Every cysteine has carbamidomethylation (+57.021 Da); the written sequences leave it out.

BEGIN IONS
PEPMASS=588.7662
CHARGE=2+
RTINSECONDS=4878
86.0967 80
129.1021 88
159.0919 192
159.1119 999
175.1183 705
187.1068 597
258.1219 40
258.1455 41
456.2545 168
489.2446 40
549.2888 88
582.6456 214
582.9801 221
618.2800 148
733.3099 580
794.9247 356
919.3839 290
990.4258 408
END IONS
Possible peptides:
1. SVAWDEAENR (99%)
PTMs: none; Elemental formula: C49H73N15O19; Order not shown by the fragments: S1-V2, A7-N9
Peak annotations: {"175.1183": "y1", "489.2446": "y4", "618.2800": "y5", "733.3099": "y6", "919.3839": "y7", "990.4258": "y8", "187.1068": "b2", "258.1455": "b3", "159.1119": "a2", "258.1219": "internal AW", "159.0919": "imm W"}

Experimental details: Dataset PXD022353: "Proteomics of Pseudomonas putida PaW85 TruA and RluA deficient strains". Organism of origin: Pseudomonas putida KT2440. The sample: strain: PaW85 (KT2440 isogenic); material: whole cells; genotype: rluA deletion; medium: M9 glucose + casamino acids; time: mid-log phase. Digestion: trypsin. Instrument | LTQ Orbitrap XL.